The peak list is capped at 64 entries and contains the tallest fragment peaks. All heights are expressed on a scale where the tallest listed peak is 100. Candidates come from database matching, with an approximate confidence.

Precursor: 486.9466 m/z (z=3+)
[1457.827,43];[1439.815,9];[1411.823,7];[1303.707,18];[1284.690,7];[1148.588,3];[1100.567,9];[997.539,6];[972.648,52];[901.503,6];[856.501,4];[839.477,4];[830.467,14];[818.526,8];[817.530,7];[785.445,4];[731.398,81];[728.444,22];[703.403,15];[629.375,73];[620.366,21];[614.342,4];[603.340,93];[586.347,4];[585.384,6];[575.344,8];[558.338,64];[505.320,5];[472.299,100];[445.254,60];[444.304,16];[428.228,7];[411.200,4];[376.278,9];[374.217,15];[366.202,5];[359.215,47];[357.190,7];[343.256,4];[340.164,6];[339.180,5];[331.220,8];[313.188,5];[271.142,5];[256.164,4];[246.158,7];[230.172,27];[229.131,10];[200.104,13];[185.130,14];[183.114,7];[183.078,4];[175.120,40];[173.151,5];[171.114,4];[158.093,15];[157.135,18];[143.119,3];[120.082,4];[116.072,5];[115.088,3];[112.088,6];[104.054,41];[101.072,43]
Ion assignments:
m/z 175.120: y1
m/z 246.158: y2
m/z 374.217: y3
m/z 445.254: y4
m/z 558.338: y5
m/z 629.375: y6
m/z 728.444: y7
m/z 856.501: y8
m/z 359.215: b1
m/z 472.299: b2
m/z 603.340: b3
m/z 731.398: b4
m/z 830.467: b5
m/z 901.503: b6
m/z 158.093: y1-NH3
m/z 229.131: y2-NH3
m/z 357.190: y3-NH3
m/z 428.228: y4-NH3
m/z 839.477: y8-NH3
m/z 331.220: a1
m/z 444.304: a2
m/z 575.344: a3
m/z 703.403: a4
m/z 143.119: internal VA-CO
m/z 157.135: internal AL-CO
m/z 171.114: internal VA
m/z 185.130: internal AL
m/z 200.104: internal AQ
m/z 256.164: internal ALA
m/z 271.142: internal AQA
m/z 313.188: internal LAQ
m/z 101.072: Imm-Q
m/z 104.054: Imm-M
m/z 112.088: Imm-R-NH3
m/z 230.172: whole tag
Best hit: (tmt)-EIMQVALAQAR (confidence 99%)
Mods: a TMT 6/10/11-plex tag on the N-terminus
Precursor error: -3.3 ppm
Protein: Polyribonucleotide nucleotidyltransferase (pnp, Q0KCT4)
Taxon: Cupriavidus necator
Observed mass: 1457.818 Da
Order taken from the database: none

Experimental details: Taxonomy: Cupriavidus necator H16. Conditions of this sample: strain: H16; material: cells. Digest: trypsin. These spectra were measured on Q Exactive. Charge deconvolution was applied to those fragments whose charge was readable.